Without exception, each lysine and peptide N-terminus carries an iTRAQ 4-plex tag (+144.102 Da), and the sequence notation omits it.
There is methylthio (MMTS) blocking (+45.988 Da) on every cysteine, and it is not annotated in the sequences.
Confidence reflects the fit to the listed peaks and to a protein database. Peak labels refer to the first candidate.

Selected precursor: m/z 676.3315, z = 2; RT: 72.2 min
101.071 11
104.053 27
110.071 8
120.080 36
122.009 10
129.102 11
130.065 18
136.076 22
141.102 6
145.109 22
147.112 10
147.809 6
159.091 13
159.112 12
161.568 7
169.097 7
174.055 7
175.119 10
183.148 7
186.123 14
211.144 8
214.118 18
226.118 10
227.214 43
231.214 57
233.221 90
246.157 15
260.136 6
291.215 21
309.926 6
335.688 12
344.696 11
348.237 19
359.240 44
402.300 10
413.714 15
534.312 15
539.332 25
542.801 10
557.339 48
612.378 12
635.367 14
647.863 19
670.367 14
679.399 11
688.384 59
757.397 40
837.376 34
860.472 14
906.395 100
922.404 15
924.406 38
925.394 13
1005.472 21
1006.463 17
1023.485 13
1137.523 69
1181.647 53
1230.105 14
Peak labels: 246.16 is b1 +T; 359.24 is b2 +L; 557.34 is b4 +PT; 688.38 is b5 +M; 837.38 is b6 +C; 924.41 is b7 +S; 1023.49 is b8 +V; 1137.52 is b9 +N; 539.33 is b4-H2O; 670.37 is b5-H2O; 906.40 is b7-H2O; 1005.47 is b8-H2O; 104.05 is immonium M; 145.11 is intact tag
Peptide: TLPTMCSVNVP
P(correct): 99%
Calculated mass: 1350.6468 Da | Matched intensity: 40% | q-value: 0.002 | Termini: one end was not made by the enzyme | Residues the ladder does not order: P3-T4, V10-P11

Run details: Organisms in this study: Triticum aestivum and Triticum turgidum subsp. durum. Conditions of this sample: material: wholemeal flour (grain); extract: total extractable protein (50% 1-propanol, Tris-HCl, DTT), tryptic peptides; itraq mix: control cultivar (114, 116) and ATI-silenced line (115, 117). The peptides come from proteins digested with trypsin. The instrument used was Q Exactive HF.